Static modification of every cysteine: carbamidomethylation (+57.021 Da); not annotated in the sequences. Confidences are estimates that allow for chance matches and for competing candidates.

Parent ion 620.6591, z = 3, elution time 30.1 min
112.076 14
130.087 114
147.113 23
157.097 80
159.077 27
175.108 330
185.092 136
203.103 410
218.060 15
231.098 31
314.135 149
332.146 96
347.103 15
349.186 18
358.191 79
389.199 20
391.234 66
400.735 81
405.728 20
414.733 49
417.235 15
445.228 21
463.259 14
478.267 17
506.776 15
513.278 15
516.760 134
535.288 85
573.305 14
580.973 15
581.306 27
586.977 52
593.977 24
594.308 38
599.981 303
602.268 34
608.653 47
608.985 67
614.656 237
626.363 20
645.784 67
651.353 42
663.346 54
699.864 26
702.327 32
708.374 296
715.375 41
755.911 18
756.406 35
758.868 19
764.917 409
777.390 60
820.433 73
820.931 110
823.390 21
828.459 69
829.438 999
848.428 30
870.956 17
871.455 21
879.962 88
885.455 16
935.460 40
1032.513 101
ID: TTEINRLPSANQGSPFK
Confidence: 99%
Other candidates: -
Theoretical neutral mass: 1858.9537 Da
Mass error: +0.9 ppm
Matched intensity: 83%
Precursor neutral mass: 1858.955 Da
Residues whose order the peaks leave open: P15-F16
Assignments:
y1 147.11
y3 391.23
y4 478.27
y5 535.29
y6 663.35
y7 777.39
y7 2+ 389.20
y8 848.43
y9 935.46
y10 1032.51
y10 2+ 516.76
y11 2+ 573.31
y12 2+ 651.35
y13 2+ 708.37
y14 2+ 764.92
y15 2+ 829.44
y16 2+ 879.96
y16 3+ 586.98
b2 203.10
b3 332.15
b4 445.23
b6 715.38
b6 2+ 358.19
b7 828.46
b7 2+ 414.73
b8 2+ 463.26
b9 2+ 506.78
y1-NH3 130.09
y13-NH3 2+ 699.86
y14-H2O 2+ 755.91
y14-NH3 2+ 756.41
y15-H2O 2+ 820.43
y15-NH3 2+ 820.93
y16-H2O 2+ 870.96
y16-NH3 2+ 871.46
b2-H2O 185.09
b3-H2O 314.14
b6-H2O 2+ 349.19
b7-H2O 2+ 405.73
a2 175.11
a4 417.24
p-H2O 3+ 614.66
internal SA 159.08
internal TE 231.10
internal EINR 513.28

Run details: Recorded for this sample: run type: standard. The peptide ions were fragmented by HCD. Origin: chemical peptide synthesis.